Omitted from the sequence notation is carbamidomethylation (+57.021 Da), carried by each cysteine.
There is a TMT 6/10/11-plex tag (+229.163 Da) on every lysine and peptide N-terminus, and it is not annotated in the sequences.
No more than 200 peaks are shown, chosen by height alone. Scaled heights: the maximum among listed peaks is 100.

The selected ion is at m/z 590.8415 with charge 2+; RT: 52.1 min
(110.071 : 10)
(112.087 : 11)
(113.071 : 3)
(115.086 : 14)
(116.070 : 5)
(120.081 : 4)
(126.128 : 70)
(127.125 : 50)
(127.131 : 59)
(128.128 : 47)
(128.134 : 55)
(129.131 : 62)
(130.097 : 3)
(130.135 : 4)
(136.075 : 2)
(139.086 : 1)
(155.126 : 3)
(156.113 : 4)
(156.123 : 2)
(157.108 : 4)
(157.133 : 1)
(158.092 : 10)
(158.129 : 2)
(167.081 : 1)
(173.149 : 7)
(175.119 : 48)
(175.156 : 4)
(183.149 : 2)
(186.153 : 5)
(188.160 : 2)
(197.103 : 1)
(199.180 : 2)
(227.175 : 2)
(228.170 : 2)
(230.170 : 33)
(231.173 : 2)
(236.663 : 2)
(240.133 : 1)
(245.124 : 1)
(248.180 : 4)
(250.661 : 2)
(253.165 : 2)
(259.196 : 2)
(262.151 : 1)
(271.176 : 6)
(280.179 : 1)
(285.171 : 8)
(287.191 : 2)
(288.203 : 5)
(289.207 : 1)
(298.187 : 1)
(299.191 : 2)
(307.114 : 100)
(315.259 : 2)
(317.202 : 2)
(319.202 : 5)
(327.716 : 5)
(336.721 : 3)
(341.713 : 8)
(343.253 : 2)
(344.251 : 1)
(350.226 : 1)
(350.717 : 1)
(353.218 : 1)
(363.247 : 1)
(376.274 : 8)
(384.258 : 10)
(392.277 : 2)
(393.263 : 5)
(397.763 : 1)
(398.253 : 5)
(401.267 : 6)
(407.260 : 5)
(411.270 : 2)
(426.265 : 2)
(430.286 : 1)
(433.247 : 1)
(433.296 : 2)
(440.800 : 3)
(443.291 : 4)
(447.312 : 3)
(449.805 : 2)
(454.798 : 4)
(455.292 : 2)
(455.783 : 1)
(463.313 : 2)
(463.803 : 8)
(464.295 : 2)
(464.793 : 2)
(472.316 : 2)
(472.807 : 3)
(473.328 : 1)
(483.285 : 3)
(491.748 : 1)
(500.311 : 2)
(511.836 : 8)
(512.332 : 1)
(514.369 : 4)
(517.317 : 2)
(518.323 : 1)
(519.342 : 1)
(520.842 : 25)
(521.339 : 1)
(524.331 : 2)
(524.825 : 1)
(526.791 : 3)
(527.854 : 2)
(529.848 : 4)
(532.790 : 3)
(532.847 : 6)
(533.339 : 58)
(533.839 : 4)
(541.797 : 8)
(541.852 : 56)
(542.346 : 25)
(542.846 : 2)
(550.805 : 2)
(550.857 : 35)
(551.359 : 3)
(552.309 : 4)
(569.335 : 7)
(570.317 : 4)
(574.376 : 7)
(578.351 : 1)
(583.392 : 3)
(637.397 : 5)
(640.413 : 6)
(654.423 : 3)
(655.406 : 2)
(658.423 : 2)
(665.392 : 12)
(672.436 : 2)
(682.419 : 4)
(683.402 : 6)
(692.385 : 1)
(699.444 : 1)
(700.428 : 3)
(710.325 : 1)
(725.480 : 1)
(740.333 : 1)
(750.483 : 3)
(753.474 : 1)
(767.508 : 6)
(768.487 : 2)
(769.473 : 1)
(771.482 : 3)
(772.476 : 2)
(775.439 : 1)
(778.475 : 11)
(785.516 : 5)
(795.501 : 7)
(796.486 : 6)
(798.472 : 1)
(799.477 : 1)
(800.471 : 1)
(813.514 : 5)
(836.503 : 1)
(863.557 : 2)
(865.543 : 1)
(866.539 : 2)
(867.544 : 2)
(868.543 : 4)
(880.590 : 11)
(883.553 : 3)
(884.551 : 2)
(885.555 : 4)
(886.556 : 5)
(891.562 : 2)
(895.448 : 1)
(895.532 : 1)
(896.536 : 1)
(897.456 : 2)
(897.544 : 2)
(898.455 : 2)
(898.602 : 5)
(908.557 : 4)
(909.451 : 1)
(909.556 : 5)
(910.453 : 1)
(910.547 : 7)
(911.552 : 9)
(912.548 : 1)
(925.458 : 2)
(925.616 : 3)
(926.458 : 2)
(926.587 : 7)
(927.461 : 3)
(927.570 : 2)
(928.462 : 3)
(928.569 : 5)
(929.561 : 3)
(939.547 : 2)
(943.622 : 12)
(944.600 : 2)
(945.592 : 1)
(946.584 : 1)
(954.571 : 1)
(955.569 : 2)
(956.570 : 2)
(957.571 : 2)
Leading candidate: GRGS[+79.9663]LLLR (0.99)
Calculated mass: 1179.6692 Da
Precursor mass error: -0.6 ppm
Cleavages seen: 6 of 7
Organism: Homo sapiens
Precursor neutral mass: 1179.668 Da
Residues whose order the peaks leave open: none
Ion assignments: 112.087 Imm-R-NH3 | 126.128 reporter | 127.125 reporter | 127.131 reporter | 128.128 reporter | 128.134 reporter | 129.131 reporter | 130.135 reporter | 157.108 y1-H2O | 158.092 y1-NH3 | 175.119 y1 | 230.170 whole tag | 231.173 whole tag isotope | 259.196 a1 | 271.176 y2-NH3 | 285.171 b4-H3PO4++ | 287.191 b1 | 288.203 y2 | 289.207 y2 isotope | 341.713 b5-H3PO4++ | 384.258 y3-NH3 | 398.253 b6-H3PO4++ | 426.265 b2-NH3 | 443.291 b2 | 454.798 b7-H3PO4++ | 472.316 a3 | 483.285 b3-NH3 | 500.311 b3 | 514.369 y4 | 541.852 prec-H3PO4++ | 569.335 b4-H3PO4 | 583.392 y5-H3PO4 | 640.413 y6-H3PO4 | 682.419 b5-H3PO4 | 795.501 b6-H3PO4

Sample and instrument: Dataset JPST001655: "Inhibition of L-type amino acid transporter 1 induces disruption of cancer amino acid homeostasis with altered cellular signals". Species of origin: Homo sapiens. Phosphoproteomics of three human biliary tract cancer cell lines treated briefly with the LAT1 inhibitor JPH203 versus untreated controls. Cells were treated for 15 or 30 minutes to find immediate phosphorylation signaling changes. The proteins underwent trypsin digestion. What were the spectra measured on? Q Exactive.